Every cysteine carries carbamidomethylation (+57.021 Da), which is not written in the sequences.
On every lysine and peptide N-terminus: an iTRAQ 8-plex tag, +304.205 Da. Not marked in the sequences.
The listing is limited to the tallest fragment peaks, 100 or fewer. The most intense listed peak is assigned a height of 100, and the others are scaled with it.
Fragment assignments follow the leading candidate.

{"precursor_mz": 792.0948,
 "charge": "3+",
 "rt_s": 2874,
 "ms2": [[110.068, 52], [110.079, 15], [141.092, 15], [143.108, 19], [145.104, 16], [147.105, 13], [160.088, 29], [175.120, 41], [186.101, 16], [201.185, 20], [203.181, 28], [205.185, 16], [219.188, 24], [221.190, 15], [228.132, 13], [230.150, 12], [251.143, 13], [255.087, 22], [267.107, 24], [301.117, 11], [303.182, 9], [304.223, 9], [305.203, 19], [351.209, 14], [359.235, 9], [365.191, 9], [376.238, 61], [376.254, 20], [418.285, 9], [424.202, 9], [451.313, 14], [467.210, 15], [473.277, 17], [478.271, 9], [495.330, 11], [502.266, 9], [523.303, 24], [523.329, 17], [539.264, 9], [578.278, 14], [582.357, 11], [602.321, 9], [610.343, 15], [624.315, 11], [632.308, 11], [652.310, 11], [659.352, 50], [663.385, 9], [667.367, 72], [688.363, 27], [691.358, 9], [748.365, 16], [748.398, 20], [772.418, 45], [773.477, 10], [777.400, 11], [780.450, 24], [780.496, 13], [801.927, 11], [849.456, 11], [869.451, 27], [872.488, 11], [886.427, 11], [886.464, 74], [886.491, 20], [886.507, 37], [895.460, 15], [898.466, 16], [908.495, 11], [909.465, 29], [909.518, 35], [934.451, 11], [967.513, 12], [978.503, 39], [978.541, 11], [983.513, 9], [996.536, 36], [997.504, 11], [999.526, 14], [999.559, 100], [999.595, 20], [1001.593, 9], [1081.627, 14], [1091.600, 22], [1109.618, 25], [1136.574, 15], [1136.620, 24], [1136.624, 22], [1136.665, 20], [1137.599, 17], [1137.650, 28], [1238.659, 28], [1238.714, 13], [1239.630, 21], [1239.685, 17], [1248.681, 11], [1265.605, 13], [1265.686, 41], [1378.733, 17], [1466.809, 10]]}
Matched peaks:
y1 175.120
y3 359.235
y4 473.277
y5 602.321
y6 659.352
y7 772.418
y8 886.464
y9 999.559
y10 1136.620
y12 1378.733
b1 376.254
b3 610.343
b4 667.367
b5 780.450
b7 996.536
b8 1109.618
b9 1238.659
b10^2 688.363
b12^2 801.927
y8-17 869.451
b7-18 978.503
b8-18 1091.600
b13-18^2 849.456
b16-18^2 999.526
a2 495.330
a3 582.357
a8 1081.627
internal-HLN 365.191
Shortlist:
1. AFSGLESLEHLNLGENAIR, confident, 99%
Modified residues: only the fixed ones; Elemental formula: C97[13C]7H168N29[15N]O33; Calculated mass: 2373.2595 Da; Precursor error: +1.3 ppm; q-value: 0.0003; Source protein: Leucine-rich repeats and immunoglobulin-like domains protein 1 (Lrig1, P70193); Protein's organism: Mus musculus; Observed mass: 2373.263 Da; Order taken from the database: F2-S3, E6-S7, A17-I18

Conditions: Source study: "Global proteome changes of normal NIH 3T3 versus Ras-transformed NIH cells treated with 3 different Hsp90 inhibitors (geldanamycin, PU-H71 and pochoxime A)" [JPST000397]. Sample from Mus musculus. Sample conditions: material: cultured fibroblast cells; time: 24 h treatment; medium: DMEM with 10% fetal bovine serum; mixed in run: normal NIH-3T3 and Ras-transformed NIH-3T3 cells treated with vehicle (DMSO), geldanamycin, PU-H71 or pochoxime A. Protein cleavage by trypsin. Spectra were acquired on TripleTOF 5600.